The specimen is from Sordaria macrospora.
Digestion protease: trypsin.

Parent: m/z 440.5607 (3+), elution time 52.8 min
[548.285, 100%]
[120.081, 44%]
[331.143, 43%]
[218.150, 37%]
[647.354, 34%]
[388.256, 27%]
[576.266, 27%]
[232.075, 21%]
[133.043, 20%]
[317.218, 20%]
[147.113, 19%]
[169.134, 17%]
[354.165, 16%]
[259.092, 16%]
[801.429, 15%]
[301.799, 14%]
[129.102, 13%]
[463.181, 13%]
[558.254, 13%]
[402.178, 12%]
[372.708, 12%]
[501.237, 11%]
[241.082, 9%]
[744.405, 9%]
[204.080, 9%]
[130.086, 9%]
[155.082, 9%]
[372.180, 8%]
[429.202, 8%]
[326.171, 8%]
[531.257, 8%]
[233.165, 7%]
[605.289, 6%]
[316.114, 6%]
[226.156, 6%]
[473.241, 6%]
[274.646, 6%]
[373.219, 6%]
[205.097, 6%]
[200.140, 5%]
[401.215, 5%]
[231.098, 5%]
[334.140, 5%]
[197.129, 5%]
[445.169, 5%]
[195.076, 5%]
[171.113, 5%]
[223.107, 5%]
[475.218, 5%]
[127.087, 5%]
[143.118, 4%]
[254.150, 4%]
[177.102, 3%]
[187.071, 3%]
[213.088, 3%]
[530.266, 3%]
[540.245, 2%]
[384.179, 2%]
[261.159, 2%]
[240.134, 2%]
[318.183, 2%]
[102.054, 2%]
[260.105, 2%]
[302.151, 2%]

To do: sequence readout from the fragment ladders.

Taking the precursor at m/z 440.5607 with its charge of 3+, we get a neutral mass of 1318.660 Da.

In the y series, reading runs from the C-terminus and begins at water plus a proton (19.018):
y1 147.113: +128.095 = K
y2 218.150: +71.037 = A
y3 317.218: +99.068 = V
y4 388.256: +71.038 = A
y5 548.285: +160.029 = C(+57.02)
y6 647.354: +99.069 = V
y7 744.405: +97.051 = P
y8 801.429: +57.024 = G
What remains between the final y ion and the whole peptide (MH+)? 518.24 = a gap, not read here

From the N-terminus, the b series, with one proton (1.007) as its origin:
b2 259.092: +258.085 = perhaps E + E
b3 372.180: +113.088 = L/I
b5 576.266: +204.086 = a mass that would fit F + G

Across the two ladders, b 372.180 to the complement of y 801.429: 147.07 = F

Together the steps give {258.085}LFGPVC[+57.0215]AVAK, with each open stretch written as its mass. I and L are not distinguished.

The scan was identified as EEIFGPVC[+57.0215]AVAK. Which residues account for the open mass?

258.085: EE, 258.085 by calculation
Total: 1318.659 Da calculated, 1318.660 Da from the precursor.

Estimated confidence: very strong
Identified fragments: [(102.054, "a1"), (120.081, "imm F"), (127.087, "internal GP-28"), (129.102, "y1-18"), (130.086, "y1-17"), (133.043, "imm C(cam)"), (143.118, "internal AV-28"), (147.113, "y1"), (155.082, "internal GP"), (169.134, "internal PV-28"), (171.113, "internal AV"), (177.102, "internal FG-28"), (197.129, "internal PV"), (200.140, "y2-18"), (204.080, "internal C[+57.0215]A-28"), (205.097, "internal FG"), (218.150, "y2"), (231.098, "a2"), (232.075, "internal C[+57.0215]A"), (233.165, "internal IF-28"), (241.082, "b2-18"), (254.150, "internal GPV"), (259.092, "b2"), (260.105, "internal VC[+57.0215]"), (261.159, "internal IF"), (274.646, "y5(2+)"), (302.151, "internal FGP"), (317.218, "y3"), (318.183, "internal IFG"), (331.143, "internal VC[+57.0215]A"), (354.165, "b3-18"), (372.180, "b3"), (372.708, "y7(2+)"), (388.256, "y4"), (401.215, "y8(2+)"), (402.178, "internal C[+57.0215]AVA"), (501.237, "b4-18"), (531.257, "y5-17"), (548.285, "y5"), (558.254, "b5-18"), (576.266, "b5"), (647.354, "y6"), (744.405, "y7"), (801.429, "y8")]